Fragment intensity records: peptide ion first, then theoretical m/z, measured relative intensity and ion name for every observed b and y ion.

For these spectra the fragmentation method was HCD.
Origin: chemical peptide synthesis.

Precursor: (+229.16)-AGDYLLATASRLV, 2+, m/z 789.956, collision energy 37
231.170 (rel. int. 0.180) y2
301.207 (rel. int. 0.250) b1
358.229 (rel. int. 0.080) b2
473.256 (rel. int. 1.000) b3
545.341 (rel. int. 0.080) y5
636.319 (rel. int. 0.260) b4
646.388 (rel. int. 0.080) y6
674.875 (rel. int. 0.310) b11++
717.425 (rel. int. 0.240) y7
731.417 (rel. int. 0.150) b12++
749.403 (rel. int. 0.570) b5
830.509 (rel. int. 0.120) y8
862.487 (rel. int. 0.290) b6
933.524 (rel. int. 0.170) b7
943.594 (rel. int. 0.080) y9
1034.572 (rel. int. 0.070) b8
1106.657 (rel. int. 0.420) y10
1278.705 (rel. int. 0.090) y12

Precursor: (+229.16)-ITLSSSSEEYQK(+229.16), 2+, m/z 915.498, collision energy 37
343.254 (rel. int. 0.620) b1
376.276 (rel. int. 1.000) y1
444.302 (rel. int. 0.530) b2
504.334 (rel. int. 0.330) y2
557.386 (rel. int. 0.280) b3
644.418 (rel. int. 0.210) b4
667.398 (rel. int. 0.320) y3
731.450 (rel. int. 0.140) b5
796.440 (rel. int. 0.210) y4
818.482 (rel. int. 0.120) b6
905.514 (rel. int. 0.100) b7
925.483 (rel. int. 0.110) y5
1012.515 (rel. int. 0.090) y6
1034.557 (rel. int. 0.180) b8
1099.547 (rel. int. 0.130) y7
1163.599 (rel. int. 0.300) b9
1186.579 (rel. int. 0.190) y8
1273.611 (rel. int. 0.260) y9
1326.663 (rel. int. 0.110) b10
1386.695 (rel. int. 0.120) y10
1454.721 (rel. int. 0.090) b11
1487.743 (rel. int. 0.220) y11

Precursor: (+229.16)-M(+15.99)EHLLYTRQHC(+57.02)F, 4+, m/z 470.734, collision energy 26
166.086 (rel. int. 0.267) y1
322.157 (rel. int. 0.867) b3++
326.117 (rel. int. 0.600) y2
378.699 (rel. int. 0.333) b4++
435.241 (rel. int. 0.133) b5++
458.896 (rel. int. 0.067) y10+++
473.254 (rel. int. 0.267) b9+++
506.227 (rel. int. 0.333) y7++
516.773 (rel. int. 0.133) b6++
518.940 (rel. int. 1.000) b10+++
562.769 (rel. int. 0.800) y8++
572.283 (rel. int. 0.267) b11+++
619.311 (rel. int. 0.533) y9++
643.307 (rel. int. 0.200) b3
645.347 (rel. int. 0.067) b8++
709.377 (rel. int. 0.267) b9++
777.906 (rel. int. 0.133) b10++

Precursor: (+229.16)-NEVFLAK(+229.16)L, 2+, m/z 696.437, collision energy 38
344.213 (rel. int. 0.390) b1
473.256 (rel. int. 1.000) b2
489.360 (rel. int. 0.430) y2
560.397 (rel. int. 0.500) y3
572.324 (rel. int. 0.700) b3
630.889 (rel. int. 0.520) b7++
673.481 (rel. int. 0.390) y4
719.393 (rel. int. 0.600) b4
820.549 (rel. int. 0.500) y5
832.477 (rel. int. 0.510) b5
903.514 (rel. int. 0.340) b6
919.618 (rel. int. 0.280) y6
1048.660 (rel. int. 0.150) y7

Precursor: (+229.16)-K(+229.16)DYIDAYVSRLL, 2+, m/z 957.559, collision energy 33
245.186 (rel. int. 0.020) y2
488.319 (rel. int. 0.060) y4
582.837 (rel. int. 0.050) b6++
587.428 (rel. int. 0.110) b1
664.369 (rel. int. 0.140) b7++
702.455 (rel. int. 0.320) b2
713.903 (rel. int. 0.120) b8++
750.451 (rel. int. 0.030) y6
757.419 (rel. int. 0.040) b9++
821.488 (rel. int. 1.000) y7
835.469 (rel. int. 0.390) b10++
865.518 (rel. int. 0.050) b3
892.011 (rel. int. 0.180) b11++
936.515 (rel. int. 0.090) y8
978.602 (rel. int. 0.050) b4
1049.599 (rel. int. 0.020) y9
1093.629 (rel. int. 0.670) b5
1164.667 (rel. int. 0.040) b6
1212.662 (rel. int. 0.240) y10
1327.689 (rel. int. 0.090) y11

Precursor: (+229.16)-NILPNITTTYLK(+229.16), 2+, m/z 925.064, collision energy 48
344.213 (rel. int. 1.000) b1
376.276 (rel. int. 0.140) y1
457.297 (rel. int. 0.330) b2
489.360 (rel. int. 0.060) y2
570.381 (rel. int. 0.130) b3
652.423 (rel. int. 0.030) y3
753.471 (rel. int. 0.030) y4
781.477 (rel. int. 0.030) b5
854.518 (rel. int. 0.010) y5
955.566 (rel. int. 0.010) y6

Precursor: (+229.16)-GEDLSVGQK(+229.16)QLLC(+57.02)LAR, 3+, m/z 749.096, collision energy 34
175.119 (rel. int. 1.000) y1
531.261 (rel. int. 1.000) b3
686.895 (rel. int. 0.333) b9++
708.421 (rel. int. 0.333) y10++
750.925 (rel. int. 0.333) b10++
858.014 (rel. int. 0.667) y13++